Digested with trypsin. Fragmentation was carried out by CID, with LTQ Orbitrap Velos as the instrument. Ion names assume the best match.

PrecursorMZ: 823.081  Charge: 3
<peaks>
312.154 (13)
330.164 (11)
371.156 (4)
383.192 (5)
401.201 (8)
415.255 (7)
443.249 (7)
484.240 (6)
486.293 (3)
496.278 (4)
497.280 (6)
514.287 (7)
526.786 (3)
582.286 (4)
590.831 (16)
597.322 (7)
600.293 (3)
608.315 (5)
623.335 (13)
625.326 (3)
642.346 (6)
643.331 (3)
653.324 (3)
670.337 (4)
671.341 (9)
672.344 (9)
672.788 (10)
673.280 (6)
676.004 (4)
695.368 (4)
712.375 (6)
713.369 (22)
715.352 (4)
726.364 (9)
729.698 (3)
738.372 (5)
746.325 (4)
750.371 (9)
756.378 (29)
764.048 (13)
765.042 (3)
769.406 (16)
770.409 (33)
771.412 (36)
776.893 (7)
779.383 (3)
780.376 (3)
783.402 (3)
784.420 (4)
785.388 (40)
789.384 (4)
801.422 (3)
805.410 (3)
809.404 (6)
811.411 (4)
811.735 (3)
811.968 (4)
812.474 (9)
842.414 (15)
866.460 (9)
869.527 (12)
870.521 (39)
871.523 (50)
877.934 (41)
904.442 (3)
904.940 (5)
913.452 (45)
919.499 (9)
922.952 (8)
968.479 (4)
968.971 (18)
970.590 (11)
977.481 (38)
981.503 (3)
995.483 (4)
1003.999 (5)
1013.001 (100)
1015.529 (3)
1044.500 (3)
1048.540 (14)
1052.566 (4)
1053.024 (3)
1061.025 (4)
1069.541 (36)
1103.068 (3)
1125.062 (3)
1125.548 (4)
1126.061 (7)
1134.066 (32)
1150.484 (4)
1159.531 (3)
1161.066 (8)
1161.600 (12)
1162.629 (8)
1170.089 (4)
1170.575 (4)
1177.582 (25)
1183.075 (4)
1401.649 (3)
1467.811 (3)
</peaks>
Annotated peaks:
312.15 b3-H2O
330.16 b3
401.20 internal SEIA
415.26 a4
443.25 b4
486.29 a5
496.28 b5-H2O
514.29 b5
526.79 y9^2
590.83 y10^2
623.34 y5
625.33 b6-NH3
642.35 b6
695.37 b7-H2O
712.38 y12^2
738.37 y6
756.38 y20^3
776.89 y13^2
784.42 b8
785.39 y21^3
842.41 y14^2
866.46 y7
877.93 y15^2
904.44 y16-H2O^2
904.94 y16-NH3^2
913.45 y16^2
922.95 b17^2
968.48 y17-H2O^2
968.97 y17-NH3^2
977.48 y17^2
1004.00 y18-H2O^2
1013.00 y18^2
1044.50 b10
1052.57 y9
1053.02 b19^2
1061.03 y19-NH3^2
1069.54 y19^2
1125.06 y20-H2O^2
1125.55 y20-NH3^2
1134.07 y20^2
1161.07 b21^2
1162.63 y10-H2O
1177.58 y21^2
First choice: ISEIAQAAMEQDKSVKDFISEK
Match probability: 99%
Competing matches: none in contention
Formula: C106H175N27O38S
Calculated monoisotopic mass: 2466.2312 Da
Matched intensity: 57%
Bond coverage: 17 of 21
Stretches of unproven order: Q11-D12, S14-V15, F18-I19, S20-E21